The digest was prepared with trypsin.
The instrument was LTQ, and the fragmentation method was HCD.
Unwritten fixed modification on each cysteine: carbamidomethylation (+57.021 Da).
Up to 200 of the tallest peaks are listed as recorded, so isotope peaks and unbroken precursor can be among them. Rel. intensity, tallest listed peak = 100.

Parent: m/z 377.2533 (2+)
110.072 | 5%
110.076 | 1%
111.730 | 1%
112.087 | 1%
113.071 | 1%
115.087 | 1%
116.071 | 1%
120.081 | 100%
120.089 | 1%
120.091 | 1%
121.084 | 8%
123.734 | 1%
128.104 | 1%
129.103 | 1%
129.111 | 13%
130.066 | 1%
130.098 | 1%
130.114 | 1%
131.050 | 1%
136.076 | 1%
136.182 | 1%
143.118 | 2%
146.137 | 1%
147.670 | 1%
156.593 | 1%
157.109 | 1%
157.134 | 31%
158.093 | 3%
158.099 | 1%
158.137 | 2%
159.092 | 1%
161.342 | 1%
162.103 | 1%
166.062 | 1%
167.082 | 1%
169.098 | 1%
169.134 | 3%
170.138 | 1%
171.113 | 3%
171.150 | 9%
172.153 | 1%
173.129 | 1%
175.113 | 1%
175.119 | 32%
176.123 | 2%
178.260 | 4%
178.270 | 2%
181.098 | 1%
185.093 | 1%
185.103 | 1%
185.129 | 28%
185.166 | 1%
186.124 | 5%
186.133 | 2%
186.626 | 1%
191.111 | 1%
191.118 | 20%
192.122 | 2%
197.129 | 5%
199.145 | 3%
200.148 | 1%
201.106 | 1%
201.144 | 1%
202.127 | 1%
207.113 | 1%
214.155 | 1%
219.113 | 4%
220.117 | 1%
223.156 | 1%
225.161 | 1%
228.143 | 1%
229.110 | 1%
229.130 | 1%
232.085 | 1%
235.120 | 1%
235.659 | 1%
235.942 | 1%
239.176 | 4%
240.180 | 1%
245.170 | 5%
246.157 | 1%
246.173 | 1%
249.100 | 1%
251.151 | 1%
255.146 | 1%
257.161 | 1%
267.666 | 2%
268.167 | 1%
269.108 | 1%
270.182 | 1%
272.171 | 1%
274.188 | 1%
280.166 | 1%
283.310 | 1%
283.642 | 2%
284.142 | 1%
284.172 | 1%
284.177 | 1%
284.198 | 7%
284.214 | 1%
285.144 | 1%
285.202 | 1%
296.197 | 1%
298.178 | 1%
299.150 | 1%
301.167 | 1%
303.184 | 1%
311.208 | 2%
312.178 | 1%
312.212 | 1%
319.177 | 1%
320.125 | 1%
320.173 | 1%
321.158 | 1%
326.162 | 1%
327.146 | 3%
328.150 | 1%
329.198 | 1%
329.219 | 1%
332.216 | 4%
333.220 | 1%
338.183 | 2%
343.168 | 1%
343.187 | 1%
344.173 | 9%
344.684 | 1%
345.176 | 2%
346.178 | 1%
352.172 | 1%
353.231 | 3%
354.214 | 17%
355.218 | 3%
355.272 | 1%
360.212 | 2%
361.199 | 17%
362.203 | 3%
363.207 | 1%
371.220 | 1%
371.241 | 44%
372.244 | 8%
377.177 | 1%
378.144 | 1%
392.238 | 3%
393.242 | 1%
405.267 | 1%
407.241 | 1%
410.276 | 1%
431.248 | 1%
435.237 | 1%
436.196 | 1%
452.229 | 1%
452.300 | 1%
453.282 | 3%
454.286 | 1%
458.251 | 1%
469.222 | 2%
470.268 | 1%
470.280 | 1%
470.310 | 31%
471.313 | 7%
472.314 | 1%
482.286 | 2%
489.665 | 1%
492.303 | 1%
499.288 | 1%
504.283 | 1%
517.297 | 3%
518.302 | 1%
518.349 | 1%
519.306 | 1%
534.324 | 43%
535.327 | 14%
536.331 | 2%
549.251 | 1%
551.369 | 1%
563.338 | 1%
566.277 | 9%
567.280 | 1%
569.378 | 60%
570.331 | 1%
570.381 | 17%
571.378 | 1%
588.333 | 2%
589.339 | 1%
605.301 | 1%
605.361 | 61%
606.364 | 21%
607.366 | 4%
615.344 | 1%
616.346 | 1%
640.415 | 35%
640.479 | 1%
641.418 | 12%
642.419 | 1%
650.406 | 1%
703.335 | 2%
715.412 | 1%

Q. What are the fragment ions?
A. y1 +R 175.119 | y2 +V 274.188 | y3 +P 371.241 | y4 +V 470.310 | y4++ 235.659 | y5 +V 569.378 | y6 +A 640.415 | b2 +LA 185.129 | b3 +V 284.198 | y1-H2O 157.109 | y1-NH3 158.093 | y2-NH3 257.161 | y3-H2O 353.231 | y3-NH3 354.214 | y4-H2O 452.300 | y4-NH3 453.282 | a2 157.134 | int AV-CO 143.118 | int VP-CO 169.134 | int AV 171.113 | int VV-CO 171.150 | int VP 197.129 | int VV 199.145 | int AVV 270.182 | int VVP 296.197 | imm. R-NH3 112.087 | a2 isotope 158.137 | int VP-CO isotope 170.138 | int VV-CO isotope 172.153 | y1 isotope 176.123 | b2 isotope 186.133 | int VV isotope 200.148 | b3 isotope 285.202 | y3-NH3 isotope 355.218 | y3 isotope 372.244 | y4-NH3 isotope 454.286 | y4 isotope 471.313 | y4 2nd isotope 472.314 | y5 isotope 570.381 | y6 isotope 641.418 | y6 2nd isotope 642.419

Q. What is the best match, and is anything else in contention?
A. LAVVPVR
Estimated confidence: 99%

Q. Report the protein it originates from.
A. C4-dicarboxylate transport transcriptional regulatory protein DctD (ntrX, Q2K8U8), residues 300 to 306.